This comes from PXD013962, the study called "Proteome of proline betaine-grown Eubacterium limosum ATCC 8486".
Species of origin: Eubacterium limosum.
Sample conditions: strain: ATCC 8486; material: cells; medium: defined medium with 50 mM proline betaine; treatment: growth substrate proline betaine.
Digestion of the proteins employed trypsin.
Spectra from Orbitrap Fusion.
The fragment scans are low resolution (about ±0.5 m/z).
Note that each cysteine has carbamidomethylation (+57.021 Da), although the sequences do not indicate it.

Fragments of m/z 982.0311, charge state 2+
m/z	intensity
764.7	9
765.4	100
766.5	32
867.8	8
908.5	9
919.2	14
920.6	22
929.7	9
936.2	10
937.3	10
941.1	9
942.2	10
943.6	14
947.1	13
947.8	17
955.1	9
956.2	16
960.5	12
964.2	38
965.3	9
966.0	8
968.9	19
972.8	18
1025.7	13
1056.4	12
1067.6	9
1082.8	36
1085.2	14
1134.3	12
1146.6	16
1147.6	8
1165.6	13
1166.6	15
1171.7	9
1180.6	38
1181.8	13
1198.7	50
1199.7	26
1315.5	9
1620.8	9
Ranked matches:
1. SYSIMVSLGFIPPDLPVK	0.90
Calculated monoisotopic mass: 1962.0536 Da | Precursor mass error: -3.0 ppm | Backbone bonds with an ion: 4 of 17 | Measured neutral mass: 1962.048 Da | Order taken from the database: S1-L8, F10-I11, P12-L15, P16-K18
Ions assigned: 765.4 (y7) | 1025.7 (y9 +FI) | 1082.8 (y10 +G) | 1198.7 (b11) | 1620.8 (b15) | 920.6 (b9-H2O) | 1067.6 (b10-H2O) | 1180.6 (b11-H2O) | 766.5 (y7 M+1) | 1181.8 (b11-H2O M+1) | 1199.7 (b11 M+1)